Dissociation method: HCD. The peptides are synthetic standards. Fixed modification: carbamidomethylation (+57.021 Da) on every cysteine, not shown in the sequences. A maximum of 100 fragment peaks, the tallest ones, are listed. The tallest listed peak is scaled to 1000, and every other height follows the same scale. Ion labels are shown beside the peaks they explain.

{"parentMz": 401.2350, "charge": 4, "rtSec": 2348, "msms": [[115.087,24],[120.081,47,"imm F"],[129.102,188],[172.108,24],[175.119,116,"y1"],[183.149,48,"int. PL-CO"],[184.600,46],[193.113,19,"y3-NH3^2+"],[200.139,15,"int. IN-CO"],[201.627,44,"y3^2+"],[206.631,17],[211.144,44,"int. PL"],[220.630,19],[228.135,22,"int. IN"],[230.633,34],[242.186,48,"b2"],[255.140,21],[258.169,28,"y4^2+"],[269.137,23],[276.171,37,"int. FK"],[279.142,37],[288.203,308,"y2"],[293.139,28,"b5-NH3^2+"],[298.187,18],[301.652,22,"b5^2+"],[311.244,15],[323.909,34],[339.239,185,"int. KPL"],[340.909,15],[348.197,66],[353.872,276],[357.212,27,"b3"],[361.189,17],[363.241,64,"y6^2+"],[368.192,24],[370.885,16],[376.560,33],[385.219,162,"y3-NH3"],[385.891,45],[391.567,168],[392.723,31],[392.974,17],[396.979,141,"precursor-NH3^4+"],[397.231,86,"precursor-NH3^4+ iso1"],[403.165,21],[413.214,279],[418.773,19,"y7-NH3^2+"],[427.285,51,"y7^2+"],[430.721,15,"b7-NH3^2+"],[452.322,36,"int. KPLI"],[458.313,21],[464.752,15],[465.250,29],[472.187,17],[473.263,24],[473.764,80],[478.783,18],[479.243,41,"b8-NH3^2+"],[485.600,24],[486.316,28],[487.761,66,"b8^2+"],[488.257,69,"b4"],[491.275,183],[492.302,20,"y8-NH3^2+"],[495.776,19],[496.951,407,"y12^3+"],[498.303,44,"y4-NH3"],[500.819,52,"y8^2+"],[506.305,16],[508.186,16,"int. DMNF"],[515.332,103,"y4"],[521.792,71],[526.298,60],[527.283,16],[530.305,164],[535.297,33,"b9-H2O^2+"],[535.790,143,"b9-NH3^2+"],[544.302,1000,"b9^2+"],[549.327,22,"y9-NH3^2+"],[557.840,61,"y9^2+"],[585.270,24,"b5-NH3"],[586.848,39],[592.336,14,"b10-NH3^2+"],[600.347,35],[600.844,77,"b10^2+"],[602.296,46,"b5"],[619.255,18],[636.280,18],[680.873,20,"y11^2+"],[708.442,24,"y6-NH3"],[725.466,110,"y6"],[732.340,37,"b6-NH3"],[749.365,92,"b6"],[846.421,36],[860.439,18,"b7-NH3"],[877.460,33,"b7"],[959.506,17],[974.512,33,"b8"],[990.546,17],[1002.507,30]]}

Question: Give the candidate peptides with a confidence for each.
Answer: IKDMNFKPLINLR - secure, 99%

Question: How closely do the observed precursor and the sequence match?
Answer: The theoretical value, m/z 401.2354, yields a relative error of -0.9 ppm.

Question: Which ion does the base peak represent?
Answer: m/z 544.302 = b9^2+; the first 9 residues (IKDMNFKPL), charge 2+.